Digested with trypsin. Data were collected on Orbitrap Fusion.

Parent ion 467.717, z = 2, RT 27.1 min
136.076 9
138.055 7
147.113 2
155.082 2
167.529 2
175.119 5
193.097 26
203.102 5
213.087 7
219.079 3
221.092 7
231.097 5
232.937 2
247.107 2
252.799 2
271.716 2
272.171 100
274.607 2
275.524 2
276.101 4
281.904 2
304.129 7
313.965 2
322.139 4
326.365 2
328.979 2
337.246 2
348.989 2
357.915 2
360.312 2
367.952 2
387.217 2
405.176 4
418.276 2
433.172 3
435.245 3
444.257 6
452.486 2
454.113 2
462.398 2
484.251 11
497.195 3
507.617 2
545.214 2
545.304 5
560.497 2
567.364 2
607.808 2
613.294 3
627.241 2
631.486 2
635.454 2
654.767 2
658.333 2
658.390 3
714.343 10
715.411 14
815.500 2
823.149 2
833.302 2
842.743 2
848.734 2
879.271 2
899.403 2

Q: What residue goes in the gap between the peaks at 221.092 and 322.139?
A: Delta = 101.047; match: threonine (T) (residue mass 101.048).

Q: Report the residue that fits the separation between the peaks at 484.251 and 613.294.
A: Spacing 129.043 -> glutamate (E), residue mass 129.043.

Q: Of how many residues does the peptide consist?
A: 8 amino acid residues.

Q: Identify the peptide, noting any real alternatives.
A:
- GYTEPDPR | 0.99

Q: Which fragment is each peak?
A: {"immonium Y": 136.076, "y1": 175.119, "a2": 193.097, "int TE-CO": 203.102, "int PD": 213.087, "b2": 221.092, "int TE": 231.097, "y2": 272.171, "b3-H2O": 304.129, "b3": 322.139, "b4-H2O": 433.172, "y4": 484.251, "y5": 613.294, "y6": 714.343}